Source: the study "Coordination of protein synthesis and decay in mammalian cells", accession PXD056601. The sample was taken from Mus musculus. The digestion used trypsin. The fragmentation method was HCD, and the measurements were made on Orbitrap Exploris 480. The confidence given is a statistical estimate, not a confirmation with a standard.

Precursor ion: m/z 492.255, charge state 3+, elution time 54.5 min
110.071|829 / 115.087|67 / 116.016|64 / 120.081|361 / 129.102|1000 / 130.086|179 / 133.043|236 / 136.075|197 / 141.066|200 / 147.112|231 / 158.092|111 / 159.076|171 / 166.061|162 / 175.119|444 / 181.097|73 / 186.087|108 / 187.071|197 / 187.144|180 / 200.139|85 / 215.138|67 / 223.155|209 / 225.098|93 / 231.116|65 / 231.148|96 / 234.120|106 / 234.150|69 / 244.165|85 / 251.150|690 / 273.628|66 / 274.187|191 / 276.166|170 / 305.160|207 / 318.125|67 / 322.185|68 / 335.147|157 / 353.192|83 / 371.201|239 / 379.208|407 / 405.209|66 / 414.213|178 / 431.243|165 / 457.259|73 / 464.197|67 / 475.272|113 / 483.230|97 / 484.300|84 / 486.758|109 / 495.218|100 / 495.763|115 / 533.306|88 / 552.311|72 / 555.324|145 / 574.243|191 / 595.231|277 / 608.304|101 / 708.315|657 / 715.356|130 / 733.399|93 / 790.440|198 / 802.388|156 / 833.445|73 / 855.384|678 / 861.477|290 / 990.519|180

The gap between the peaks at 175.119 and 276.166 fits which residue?
The observed gap, 101.047, agrees with the residue mass of threonine (T), 101.048.

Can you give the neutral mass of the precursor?
Take the m/z, subtract 1.00728, multiply what remains by 3, and you get 1473.743 Da.

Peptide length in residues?
14 residues long.

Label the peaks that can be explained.
mz,ion
158.092,y1-NH3
159.076,a2
175.119,y1
187.071,b2
276.166,y2
405.209,y3
431.243,y8^2
486.758,y9-H2O^2
495.763,y9^2
533.306,y4
552.311,y10^2
790.440,y7
861.477,y8
990.519,y9

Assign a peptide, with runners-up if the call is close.
ADANLEAGSLKETR
Certainty: firm, 99%